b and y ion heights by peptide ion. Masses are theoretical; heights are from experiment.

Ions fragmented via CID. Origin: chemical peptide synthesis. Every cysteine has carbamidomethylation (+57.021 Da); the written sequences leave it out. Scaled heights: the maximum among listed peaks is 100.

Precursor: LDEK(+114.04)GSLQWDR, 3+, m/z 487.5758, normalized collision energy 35
mz: 175.119; y: 4.0; ann: y1 | mz: 229.118; y: 19.0; ann: b2 | mz: 238.616; y: 2.0; ann: y3^2 | mz: 290.146; y: 8.0; ann: y2 | mz: 300.653; y: 2.0; ann: b4^2 | mz: 302.646; y: 12.0; ann: y4^2 | mz: 358.161; y: 10.0; ann: b3 | mz: 359.188; y: 13.0; ann: y5^2 | mz: 372.680; y: 6.0; ann: b6^2 | mz: 402.704; y: 3.0; ann: y6^2 |
mz: 429.222; y: 16.0; ann: b7^2 | mz: 431.214; y: 11.0; ann: y7^2 | mz: 476.225; y: 100.0; ann: y3 | mz: 493.251; y: 2.0; ann: b8^2 | mz: 552.283; y: 16.0; ann: y8^2 | mz: 586.291; y: 6.0; ann: b9^2 | mz: 600.299; y: 11.0; ann: b4 | mz: 604.284; y: 53.0; ann: y4 | mz: 616.805; y: 37.0; ann: y9^2 | mz: 643.804; y: 3.0; ann: b10^2 |
mz: 657.320; y: 4.0; ann: b5 | mz: 674.318; y: 26.0; ann: y10^2 | mz: 717.368; y: 4.0; ann: y5 | mz: 744.352; y: 11.0; ann: b6 | mz: 857.436; y: 6.0; ann: b7 | mz: 861.421; y: 3.0; ann: y7 | mz: 985.495; y: 1.0; ann: b8

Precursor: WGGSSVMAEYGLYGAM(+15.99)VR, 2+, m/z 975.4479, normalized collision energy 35
mz: 301.130; y: 1.0; ann: b3 | mz: 388.162; y: 3.0; ann: b4 | mz: 421.223; y: 6.0; ann: y3 | mz: 475.194; y: 1.0; ann: b5 | mz: 492.260; y: 7.0; ann: y4 | mz: 549.281; y: 43.0; ann: y5 | mz: 574.262; y: 8.0; ann: b6 | mz: 688.820; y: 2.0; ann: y12^2 | mz: 705.302; y: 7.0; ann: b7 | mz: 712.345; y: 63.0; ann: y6 |
mz: 738.355; y: 2.0; ann: y13^2 | mz: 776.340; y: 8.0; ann: b8 | mz: 825.429; y: 24.0; ann: y7 | mz: 853.897; y: 2.0; ann: y16^2 | mz: 882.450; y: 100.0; ann: y8 | mz: 905.382; y: 15.0; ann: b9 | mz: 1045.514; y: 92.0; ann: y9 | mz: 1068.446; y: 16.0; ann: b10 | mz: 1125.467; y: 6.0; ann: b11 | mz: 1174.556; y: 61.0; ann: y10 |
mz: 1238.551; y: 19.0; ann: b12 | mz: 1245.593; y: 80.0; ann: y11 | mz: 1376.634; y: 93.0; ann: y12 | mz: 1401.614; y: 26.0; ann: b13 | mz: 1458.636; y: 6.0; ann: b14 | mz: 1475.702; y: 14.0; ann: y13 | mz: 1529.673; y: 6.0; ann: b15 | mz: 1562.734; y: 9.0; ann: y14 | mz: 1649.766; y: 1.0; ann: y15 | mz: 1676.708; y: 4.0; ann: b16 |
mz: 1775.777; y: 6.0; ann: b17

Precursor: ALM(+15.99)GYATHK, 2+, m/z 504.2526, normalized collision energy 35
mz: 147.113; y: 1.0; ann: y1 | mz: 185.128; y: 8.0; ann: b2 | mz: 284.172; y: 4.0; ann: y2 | mz: 332.164; y: 6.0; ann: b3 | mz: 385.219; y: 8.0; ann: y3 | mz: 389.185; y: 2.0; ann: b4 | mz: 412.192; y: 100.0; ann: y7^2 | mz: 431.200; y: 2.0; ann: b8^2 | mz: 456.257; y: 15.0; ann: y4 | mz: 468.734; y: 16.0; ann: y8^2 |
mz: 552.249; y: 4.0; ann: b5 | mz: 619.320; y: 9.0; ann: y5 | mz: 623.286; y: 5.0; ann: b6 | mz: 676.341; y: 61.0; ann: y6 | mz: 724.333; y: 1.0; ann: b7 | mz: 823.377; y: 37.0; ann: y7 | mz: 861.392; y: 6.0; ann: b8

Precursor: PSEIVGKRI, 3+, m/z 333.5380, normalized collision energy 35
mz: 185.092; y: 4.0; ann: b2 | mz: 237.163; y: 8.0; ann: y4^2 | mz: 286.698; y: 6.0; ann: y5^2 | mz: 288.203; y: 3.0; ann: y2 | mz: 314.135; y: 6.0; ann: b3 | mz: 343.240; y: 9.0; ann: y6^2 | mz: 407.761; y: 16.0; ann: y7^2 | mz: 416.298; y: 3.0; ann: y3 | mz: 427.219; y: 23.0; ann: b4 | mz: 434.256; y: 2.0; ann: b8^2 |
mz: 451.277; y: 100.0; ann: y8^2 | mz: 473.319; y: 35.0; ann: y4 | mz: 572.388; y: 6.0; ann: y5 | mz: 685.472; y: 1.0; ann: y6

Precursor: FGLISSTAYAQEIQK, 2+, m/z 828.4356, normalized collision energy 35
mz: 275.171; y: 5.0; ann: y2 | mz: 318.181; y: 20.0; ann: b3 | mz: 388.255; y: 12.0; ann: y3 | mz: 431.265; y: 12.0; ann: b4 | mz: 440.232; y: 1.0; ann: y7^2 | mz: 475.751; y: 1.0; ann: y8^2 | mz: 517.298; y: 32.0; ann: y4 | mz: 518.297; y: 13.0; ann: b5 | mz: 569.791; y: 3.0; ann: y10^2 | mz: 605.329; y: 7.0; ann: b6 |
mz: 613.307; y: 3.0; ann: y11^2 | mz: 645.357; y: 35.0; ann: y5 | mz: 669.849; y: 18.0; ann: y12^2 | mz: 706.377; y: 9.0; ann: b7 | mz: 716.394; y: 65.0; ann: y6 | mz: 726.391; y: 4.0; ann: y13^2 | mz: 754.901; y: 3.0; ann: y14^2 | mz: 777.414; y: 15.0; ann: b8 | mz: 879.457; y: 100.0; ann: y7 | mz: 940.477; y: 13.0; ann: b9 |
mz: 950.494; y: 61.0; ann: y8 | mz: 1011.515; y: 10.0; ann: b10 | mz: 1051.542; y: 41.0; ann: y9 | mz: 1138.574; y: 41.0; ann: y10 | mz: 1139.573; y: 29.0; ann: b11 | mz: 1225.606; y: 93.0; ann: y11 | mz: 1268.616; y: 11.0; ann: b12 | mz: 1338.690; y: 11.0; ann: y12 | mz: 1381.700; y: 10.0; ann: b13 | mz: 1509.758; y: 13.0; ann: b14

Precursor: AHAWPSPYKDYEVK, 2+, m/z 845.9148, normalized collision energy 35
mz: 246.181; y: 4.0; ann: y2 | mz: 280.140; y: 26.0; ann: b3 | mz: 375.224; y: 2.0; ann: y3 | mz: 466.220; y: 23.0; ann: b4 | mz: 521.266; y: 1.0; ann: y8^2 | mz: 538.287; y: 19.0; ann: y4 | mz: 563.273; y: 2.0; ann: b5 | mz: 564.782; y: 2.0; ann: y9^2 | mz: 613.309; y: 8.0; ann: y10^2 | mz: 650.305; y: 5.0; ann: b6 |
mz: 653.314; y: 5.0; ann: y5 | mz: 658.807; y: 3.0; ann: b11^2 | mz: 706.348; y: 6.0; ann: y11^2 | mz: 723.328; y: 11.0; ann: b12^2 | mz: 741.867; y: 28.0; ann: y12^2 | mz: 747.357; y: 2.0; ann: b7 | mz: 772.862; y: 23.0; ann: b13^2 | mz: 781.409; y: 7.0; ann: y6 | mz: 810.396; y: 11.0; ann: y13^2 | mz: 910.421; y: 4.0; ann: b8 |
mz: 1038.516; y: 4.0; ann: b9 | mz: 1041.525; y: 8.0; ann: y8 | mz: 1128.557; y: 6.0; ann: y9 | mz: 1153.542; y: 15.0; ann: b10 | mz: 1225.610; y: 100.0; ann: y10 | mz: 1316.606; y: 3.0; ann: b11 | mz: 1411.689; y: 16.0; ann: y11 | mz: 1445.648; y: 16.0; ann: b12 | mz: 1482.726; y: 11.0; ann: y12 | mz: 1544.717; y: 5.0; ann: b13

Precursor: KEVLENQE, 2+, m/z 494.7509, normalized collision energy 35
mz: 148.060; y: 18.8; ann: y1 | mz: 258.145; y: 18.8; ann: b2 | mz: 276.119; y: 15.6; ann: y2 | mz: 357.213; y: 62.5; ann: b3 | mz: 390.162; y: 96.9; ann: y3 | mz: 421.224; y: 50.0; ann: b7^2 | mz: 470.297; y: 96.9; ann: b4 | mz: 519.205; y: 37.5; ann: y4 | mz: 599.340; y: 100.0; ann: b5 | mz: 632.289; y: 65.6; ann: y5 |
mz: 713.383; y: 21.9; ann: b6 | mz: 731.357; y: 9.4; ann: y6 | mz: 841.441; y: 78.1; ann: b7

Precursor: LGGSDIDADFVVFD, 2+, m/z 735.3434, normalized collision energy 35
mz: 281.113; y: 36.2; ann: y2 | mz: 380.182; y: 19.0; ann: y3 | mz: 430.193; y: 1.7; ann: b5 | mz: 479.250; y: 8.6; ann: y4 | mz: 543.277; y: 13.8; ann: b6 | mz: 626.318; y: 15.5; ann: y5 | mz: 658.304; y: 12.1; ann: b7 | mz: 812.383; y: 1.7; ann: y7 | mz: 844.368; y: 13.8; ann: b9 | mz: 927.409; y: 12.1; ann: y8 |
mz: 991.437; y: 12.1; ann: b10 | mz: 1090.505; y: 37.9; ann: b11 | mz: 1189.573; y: 100.0; ann: b12

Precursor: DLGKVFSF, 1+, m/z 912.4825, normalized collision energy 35
mz: 414.235; y: 31.0; ann: b4 | mz: 499.255; y: 2.0; ann: y4 | mz: 513.303; y: 96.0; ann: b5 | mz: 627.350; y: 8.0; ann: y5 | mz: 660.372; y: 100.0; ann: b6 | mz: 684.372; y: 29.0; ann: y6 | mz: 747.404; y: 85.0; ann: b7 | mz: 797.456; y: 47.0; ann: y7